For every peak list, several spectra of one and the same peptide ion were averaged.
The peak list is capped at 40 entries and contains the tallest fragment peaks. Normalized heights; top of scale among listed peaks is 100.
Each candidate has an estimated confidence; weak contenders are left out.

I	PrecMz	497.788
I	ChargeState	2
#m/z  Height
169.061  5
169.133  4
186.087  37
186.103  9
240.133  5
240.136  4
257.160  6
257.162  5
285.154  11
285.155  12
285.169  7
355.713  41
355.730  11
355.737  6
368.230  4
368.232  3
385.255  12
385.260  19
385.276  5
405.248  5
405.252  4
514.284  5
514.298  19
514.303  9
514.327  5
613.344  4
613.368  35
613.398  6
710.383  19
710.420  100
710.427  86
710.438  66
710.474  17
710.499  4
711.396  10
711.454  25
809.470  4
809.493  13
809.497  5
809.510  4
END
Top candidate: ANVPVEPLR [0.99]
Mods: none
Calculated mass: 993.5607 Da
Bonds covered: 5 of 8
Stretches of unproven order: A1-N2, P7-R9
Explained peaks:
169.061 → b2-NH3
186.087 → b2
257.160 → a3
285.155 → b3
355.713 → y6 2+
368.230 → y3-NH3
385.255 → y3
405.248 → y7 2+
514.298 → y4
613.368 → y5
710.420 → y6
809.493 → y7

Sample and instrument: Taxon: Zea mays. The spectra were recorded with CID fragmentation.